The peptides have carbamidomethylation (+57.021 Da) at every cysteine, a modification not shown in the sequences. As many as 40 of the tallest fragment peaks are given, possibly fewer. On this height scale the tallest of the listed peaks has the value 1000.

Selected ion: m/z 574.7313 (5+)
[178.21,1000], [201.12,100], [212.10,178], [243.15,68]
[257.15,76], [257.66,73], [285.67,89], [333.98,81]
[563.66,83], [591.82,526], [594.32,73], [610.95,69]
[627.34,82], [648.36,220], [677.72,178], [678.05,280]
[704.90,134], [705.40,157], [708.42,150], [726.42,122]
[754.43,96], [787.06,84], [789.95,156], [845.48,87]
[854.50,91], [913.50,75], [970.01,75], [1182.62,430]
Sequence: VTIAQGGVLPNIQAVLLPK[+114.0429]K[+114.0429]TESHK
ID confidence: unlikely
Measured neutral mass: 2868.620 Da
Ion assignments: y8 1182.62 | y8(2+) 591.82 | y9(2+) 648.36 | y10(2+) 704.90 | y11(2+) 754.43 | y12(2+) 789.95 | y16(3+) 677.72 | b2 201.12 | b7 627.34 | b8 726.42 | y13-17(2+) 845.48 | b8-18 708.42 | internal-PN 212.10 | y16(3+)+i 678.05 | y10(2+)+i 705.40

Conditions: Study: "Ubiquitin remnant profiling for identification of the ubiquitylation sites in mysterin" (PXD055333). Derived from Homo sapiens. Peptides were produced with trypsin as the protease. Setup: Orbitrap Fusion Lumos, HCD.